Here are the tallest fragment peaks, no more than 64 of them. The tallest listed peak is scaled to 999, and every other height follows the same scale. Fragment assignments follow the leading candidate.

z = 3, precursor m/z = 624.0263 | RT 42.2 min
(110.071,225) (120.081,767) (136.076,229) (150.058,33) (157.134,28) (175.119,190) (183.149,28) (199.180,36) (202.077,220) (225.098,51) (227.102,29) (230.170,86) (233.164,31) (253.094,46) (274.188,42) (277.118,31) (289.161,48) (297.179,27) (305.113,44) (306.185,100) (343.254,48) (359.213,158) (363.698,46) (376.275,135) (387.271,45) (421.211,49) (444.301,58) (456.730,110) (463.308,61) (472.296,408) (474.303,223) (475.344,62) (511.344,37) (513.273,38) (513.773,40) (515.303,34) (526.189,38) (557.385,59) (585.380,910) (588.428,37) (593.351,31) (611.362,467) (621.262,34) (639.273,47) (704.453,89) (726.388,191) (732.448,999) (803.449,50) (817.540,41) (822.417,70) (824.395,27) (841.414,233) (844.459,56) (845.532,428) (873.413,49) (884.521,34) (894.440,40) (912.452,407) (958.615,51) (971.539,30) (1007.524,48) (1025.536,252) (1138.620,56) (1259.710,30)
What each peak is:
175.119: y1 +R
274.188: y2 +V
387.271: y3 +I
474.303: y4 +S
611.362: y5 +H
306.185: y5²⁺
726.388: y6 +D
363.698: y6²⁺
841.414: y7 +D
421.211: y7²⁺
912.452: y8 +A
456.730: y8²⁺
1025.536: y9 +L
513.273: y9²⁺
1138.620: y10 +L
359.213: b1 +[TMT6plex]-E
472.296: b2 +I
585.380: b3 +I
732.448: b4 +F
845.532: b5 +L
958.615: b6 +L
1259.710: b9 +ADD
593.351: y5-H2O
297.179: y5-H2O²⁺
824.395: y7-NH3
894.440: y8-H2O
1007.524: y9-H2O
444.301: a2
557.385: a3
704.453: a4
817.540: a5
225.098: int HS
253.094: int DH
110.071: immonium H
120.081: immonium F
230.170: whole tag
513.773: y9²⁺ 13C
Best hit: [TMT6plex]-EIIFLLADDHSIVR, 99%
Calculated mass: 1869.0563 Da
Error: +0.4 ppm
Intensity explained: 82%
Bonds covered: 13 of 13
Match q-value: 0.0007
Observed mass: 1869.057 Da
Residues the ladder does not order: none

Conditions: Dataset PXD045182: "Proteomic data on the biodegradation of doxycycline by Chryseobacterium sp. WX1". The sample analysed here came from Chryseobacterium sp. P567. Sample details: strain: WX1; material: cells; time: 24 h; medium: doxycycline degradation medium. Cleaved with trypsin. Run on Orbitrap Exploris 480, fragmented with HCD.